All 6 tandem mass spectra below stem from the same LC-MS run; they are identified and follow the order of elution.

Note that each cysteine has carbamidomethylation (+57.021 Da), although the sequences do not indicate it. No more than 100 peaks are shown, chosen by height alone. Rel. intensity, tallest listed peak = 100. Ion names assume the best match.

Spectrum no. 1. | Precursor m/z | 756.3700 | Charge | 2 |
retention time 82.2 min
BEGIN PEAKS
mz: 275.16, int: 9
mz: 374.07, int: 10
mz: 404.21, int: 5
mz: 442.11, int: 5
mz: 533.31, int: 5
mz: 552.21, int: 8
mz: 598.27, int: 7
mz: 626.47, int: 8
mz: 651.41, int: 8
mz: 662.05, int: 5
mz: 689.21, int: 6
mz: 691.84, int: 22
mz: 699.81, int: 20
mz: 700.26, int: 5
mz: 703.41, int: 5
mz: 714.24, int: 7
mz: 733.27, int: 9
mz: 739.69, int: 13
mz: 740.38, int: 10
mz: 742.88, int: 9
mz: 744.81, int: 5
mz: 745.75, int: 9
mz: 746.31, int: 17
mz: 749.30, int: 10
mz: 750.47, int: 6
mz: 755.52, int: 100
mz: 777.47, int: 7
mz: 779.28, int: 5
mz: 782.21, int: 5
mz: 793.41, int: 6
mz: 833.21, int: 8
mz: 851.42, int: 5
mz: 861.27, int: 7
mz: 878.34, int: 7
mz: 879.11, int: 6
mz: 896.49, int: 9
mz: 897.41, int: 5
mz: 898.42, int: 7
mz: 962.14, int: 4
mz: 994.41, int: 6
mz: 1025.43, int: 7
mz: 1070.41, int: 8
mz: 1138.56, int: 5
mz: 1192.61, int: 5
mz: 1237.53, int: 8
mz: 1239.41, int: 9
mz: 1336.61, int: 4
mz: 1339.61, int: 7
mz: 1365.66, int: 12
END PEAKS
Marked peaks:
691.84 y11 2+
1365.66 b11
749.30 y6
374.07 b3
896.49 y7
275.16 y2
626.47 y10 2+
1237.53 b10
598.27 b5-H2O
1025.43 y8
750.47 y6 iso1
897.41 y7 iso1
1138.56 y9
533.31 y4
404.21 y3
Interpretation: EMLIEFSEEEKK [very high, 99%]
Bond coverage: 10 of 11
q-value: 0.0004

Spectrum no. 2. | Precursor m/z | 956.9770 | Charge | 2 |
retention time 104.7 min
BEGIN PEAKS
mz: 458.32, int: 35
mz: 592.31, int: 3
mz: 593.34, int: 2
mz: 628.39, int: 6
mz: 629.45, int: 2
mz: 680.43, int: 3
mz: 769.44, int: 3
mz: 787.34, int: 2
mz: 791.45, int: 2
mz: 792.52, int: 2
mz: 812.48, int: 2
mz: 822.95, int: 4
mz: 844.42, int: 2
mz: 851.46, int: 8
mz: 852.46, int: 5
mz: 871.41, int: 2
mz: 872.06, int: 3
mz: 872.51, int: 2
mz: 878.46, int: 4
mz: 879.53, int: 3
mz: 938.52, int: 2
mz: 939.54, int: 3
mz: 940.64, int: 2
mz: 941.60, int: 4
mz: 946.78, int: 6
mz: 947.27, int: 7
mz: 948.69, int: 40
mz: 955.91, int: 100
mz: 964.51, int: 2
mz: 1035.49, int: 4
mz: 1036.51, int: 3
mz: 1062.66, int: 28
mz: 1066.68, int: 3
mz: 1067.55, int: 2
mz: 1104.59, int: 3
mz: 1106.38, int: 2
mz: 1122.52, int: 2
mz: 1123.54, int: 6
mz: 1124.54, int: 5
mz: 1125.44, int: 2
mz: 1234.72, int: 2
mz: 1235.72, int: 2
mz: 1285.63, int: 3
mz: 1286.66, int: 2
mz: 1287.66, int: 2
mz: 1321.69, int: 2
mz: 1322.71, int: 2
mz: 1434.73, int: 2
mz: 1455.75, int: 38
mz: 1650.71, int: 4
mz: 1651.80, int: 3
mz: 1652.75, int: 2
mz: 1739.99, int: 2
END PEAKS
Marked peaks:
1455.75 b16
458.32 y4
1062.66 y10
851.46 b10
628.39 y6
852.46 b10 iso1
1035.49 b12
878.46 y8
1036.51 b12 iso1
592.31 b7
872.06 y18 2+
1285.63 b14
1104.59 b13-H2O
1321.69 y13
1122.52 b13
629.45 y6 iso1
1234.72 y12
791.45 y7
1286.66 b14 iso1
964.51 b11
1322.71 y13 iso1
Interpretation: LGVGGAHSGDLASYGIPSVR [high, 90%]
Bond coverage: 9 of 19
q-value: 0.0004

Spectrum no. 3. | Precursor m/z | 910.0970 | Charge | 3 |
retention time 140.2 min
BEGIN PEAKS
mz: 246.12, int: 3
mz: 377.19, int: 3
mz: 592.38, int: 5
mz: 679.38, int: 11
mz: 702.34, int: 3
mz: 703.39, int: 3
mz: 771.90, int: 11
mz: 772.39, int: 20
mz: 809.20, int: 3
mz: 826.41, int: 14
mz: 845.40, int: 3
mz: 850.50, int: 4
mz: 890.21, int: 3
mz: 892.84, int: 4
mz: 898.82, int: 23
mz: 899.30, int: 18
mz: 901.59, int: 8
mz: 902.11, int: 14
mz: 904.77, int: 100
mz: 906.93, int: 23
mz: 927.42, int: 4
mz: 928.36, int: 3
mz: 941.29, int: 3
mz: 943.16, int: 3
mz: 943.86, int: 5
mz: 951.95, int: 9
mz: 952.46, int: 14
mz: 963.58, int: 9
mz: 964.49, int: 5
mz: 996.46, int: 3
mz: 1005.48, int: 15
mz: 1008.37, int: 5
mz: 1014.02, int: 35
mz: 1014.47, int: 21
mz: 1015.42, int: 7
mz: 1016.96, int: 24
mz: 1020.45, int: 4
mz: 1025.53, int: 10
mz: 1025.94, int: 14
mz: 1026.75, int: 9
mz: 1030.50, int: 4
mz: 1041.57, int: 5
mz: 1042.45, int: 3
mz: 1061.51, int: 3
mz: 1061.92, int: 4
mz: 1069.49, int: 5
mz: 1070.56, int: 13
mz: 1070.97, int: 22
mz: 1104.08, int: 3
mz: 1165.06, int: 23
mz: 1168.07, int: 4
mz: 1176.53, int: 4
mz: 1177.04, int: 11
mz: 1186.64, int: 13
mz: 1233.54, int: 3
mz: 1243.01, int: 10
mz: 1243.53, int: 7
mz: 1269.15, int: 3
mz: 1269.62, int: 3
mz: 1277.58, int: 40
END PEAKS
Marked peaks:
1277.58 b23 2+
1014.02 y17 2+
1016.96 b18-H2O 2+ or b18-NH3 2+
1165.06 y20 2+
906.93 y15 2+
1070.97 y18 2+
1005.48 y17-NH3 2+ or y17-H2O 2+
1025.94 b18 2+
826.41 y7
1186.64 b11
1177.04 b21 2+
771.90 y13 2+
679.38 y6
951.95 b17 2+
963.58 y16 2+
901.59 b16 2+
592.38 y5
1041.57 y9
1030.50 b10
927.42 y8
1042.45 y9 iso1
702.34 b7
377.19 y3
246.12 y2
928.36 y8 iso1
Interpretation: DGDIGMITLNRPEQFNTFSSQMAR [very high, 99%]
Bond coverage: 15 of 23
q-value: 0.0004

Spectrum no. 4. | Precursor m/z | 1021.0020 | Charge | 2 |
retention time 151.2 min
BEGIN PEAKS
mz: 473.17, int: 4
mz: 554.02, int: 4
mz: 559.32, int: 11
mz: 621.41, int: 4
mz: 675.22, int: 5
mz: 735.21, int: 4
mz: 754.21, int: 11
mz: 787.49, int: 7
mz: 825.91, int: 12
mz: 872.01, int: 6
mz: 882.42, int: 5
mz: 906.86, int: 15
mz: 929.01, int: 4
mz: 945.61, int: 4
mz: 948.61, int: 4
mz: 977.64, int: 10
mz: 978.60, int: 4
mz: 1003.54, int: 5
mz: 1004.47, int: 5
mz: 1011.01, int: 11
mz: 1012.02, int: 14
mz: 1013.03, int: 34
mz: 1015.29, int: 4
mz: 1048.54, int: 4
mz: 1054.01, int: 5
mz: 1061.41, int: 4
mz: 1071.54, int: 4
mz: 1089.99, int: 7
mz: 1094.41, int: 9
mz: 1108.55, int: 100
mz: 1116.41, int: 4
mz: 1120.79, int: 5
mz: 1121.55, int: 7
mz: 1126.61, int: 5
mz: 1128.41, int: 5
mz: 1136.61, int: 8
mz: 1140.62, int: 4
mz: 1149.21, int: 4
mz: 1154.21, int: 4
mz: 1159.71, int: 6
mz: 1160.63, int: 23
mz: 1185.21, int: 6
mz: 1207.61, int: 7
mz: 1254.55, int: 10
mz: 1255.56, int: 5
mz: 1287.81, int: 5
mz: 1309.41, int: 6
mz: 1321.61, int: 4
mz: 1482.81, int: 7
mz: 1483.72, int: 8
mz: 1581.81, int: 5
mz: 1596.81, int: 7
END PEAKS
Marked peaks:
1012.02 precursor-H2O 2+
825.91 y14 2+
559.32 y5
754.21 b7
1254.55 b11
1483.72 b13 iso1
787.49 y7
1482.81 b13
1121.55 b10-H2O
1159.71 y10
1287.81 y11
1255.56 b11 iso1
882.42 b8
Interpretation: GAFDYLSKPCDIDLLVSK [high, 90%]
Bond coverage: 5 of 17
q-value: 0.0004

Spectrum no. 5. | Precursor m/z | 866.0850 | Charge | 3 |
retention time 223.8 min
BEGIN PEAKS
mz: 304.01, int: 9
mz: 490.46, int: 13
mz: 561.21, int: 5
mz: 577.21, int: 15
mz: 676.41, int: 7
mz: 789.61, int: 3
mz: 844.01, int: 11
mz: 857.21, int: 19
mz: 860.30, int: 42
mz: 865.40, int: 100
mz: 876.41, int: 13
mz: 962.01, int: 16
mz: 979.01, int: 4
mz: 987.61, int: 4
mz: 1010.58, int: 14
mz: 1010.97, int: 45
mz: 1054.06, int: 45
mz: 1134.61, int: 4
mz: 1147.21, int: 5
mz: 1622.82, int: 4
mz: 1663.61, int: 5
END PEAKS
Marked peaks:
1010.97 b18 2+
1054.06 b19 2+
860.30 precursor-H2O 3+
577.21 y5
490.46 y4
876.41 b15 2+
304.01 y2
676.41 y6
1147.21 b21 2+
1622.82 y14
789.61 y7
Interpretation: IAFEVPDAMIEYELEGIVSDAER [high, 90%]
Bond coverage: 7 of 22
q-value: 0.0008

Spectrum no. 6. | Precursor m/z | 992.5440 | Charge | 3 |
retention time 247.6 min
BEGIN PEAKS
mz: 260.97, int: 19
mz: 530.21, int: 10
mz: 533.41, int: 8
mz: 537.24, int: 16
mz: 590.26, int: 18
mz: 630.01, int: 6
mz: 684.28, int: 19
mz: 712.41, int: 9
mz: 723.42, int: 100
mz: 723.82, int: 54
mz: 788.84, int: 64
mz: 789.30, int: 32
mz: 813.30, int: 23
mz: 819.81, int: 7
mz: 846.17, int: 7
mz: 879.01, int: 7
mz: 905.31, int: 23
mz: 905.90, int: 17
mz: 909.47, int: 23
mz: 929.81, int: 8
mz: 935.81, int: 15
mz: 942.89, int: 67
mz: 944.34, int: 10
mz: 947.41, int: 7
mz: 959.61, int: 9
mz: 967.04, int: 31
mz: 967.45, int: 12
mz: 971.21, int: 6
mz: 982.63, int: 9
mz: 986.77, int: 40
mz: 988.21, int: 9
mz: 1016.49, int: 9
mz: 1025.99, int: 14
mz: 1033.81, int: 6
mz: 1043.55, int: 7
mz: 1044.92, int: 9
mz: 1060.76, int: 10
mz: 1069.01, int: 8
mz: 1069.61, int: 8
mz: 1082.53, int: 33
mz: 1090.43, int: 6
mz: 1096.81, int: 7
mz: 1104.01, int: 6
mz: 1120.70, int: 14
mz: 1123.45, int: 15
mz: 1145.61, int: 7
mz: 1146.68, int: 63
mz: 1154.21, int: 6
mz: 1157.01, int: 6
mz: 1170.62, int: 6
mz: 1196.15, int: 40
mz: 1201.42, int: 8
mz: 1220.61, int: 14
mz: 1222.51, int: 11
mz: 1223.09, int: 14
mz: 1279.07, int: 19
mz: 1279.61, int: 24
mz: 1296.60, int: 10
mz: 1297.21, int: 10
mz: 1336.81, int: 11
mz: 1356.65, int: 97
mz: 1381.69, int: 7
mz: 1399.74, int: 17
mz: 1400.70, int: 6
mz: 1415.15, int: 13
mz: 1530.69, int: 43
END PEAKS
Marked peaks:
723.42 y14 2+
788.84 y15 2+
1146.68 y21 2+
1530.69 b14
986.77 precursor-H2O 3+
1196.15 y22 2+
1082.53 y20 2+
967.04 y18 2+
813.30 b8
909.47 y17 2+
684.28 b7
590.26 y6-H2O or y11 2+
1399.74 b13
537.24 y5
935.81 y26 3+
1220.61 b23 2+
1415.15 b27 2+
1336.81 y25-H2O 2+
1296.60 y24 2+
944.34 b9
1016.49 y19 2+
533.41 y10 2+
1381.69 b13-H2O
1043.55 b10
1400.70 b13 iso1
Interpretation: GLDVTVVEMVDQIMPGILDKDVATFAAK [high, 90%]
Bond coverage: 13 of 27
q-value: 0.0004

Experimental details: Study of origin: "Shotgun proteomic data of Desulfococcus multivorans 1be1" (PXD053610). The analysed material came from Desulfococcus multivorans DSM 2059. Proteogenomic study of how Desulfobacteraceae sulfate-reducing bacteria achieve nutritional versatility. Desulfococcus multivorans 1be1 was grown on many single substrates (17 conditions), and whole-cell soluble proteomes from three biological replicates per substrate were profiled by shotgun LC-MS/MS to find substrate-specific and constitutive proteins. Sample conditions: strain: 1be1 (DSM 2059); material: cells; extract: whole-cell lysate, tryptic digest (soluble proteins, shotgun). Digestion was done with trypsin. Mass spectrometer: Bruker Daltonics amaZon series. The fragment scans are low resolution (about ±0.5 m/z).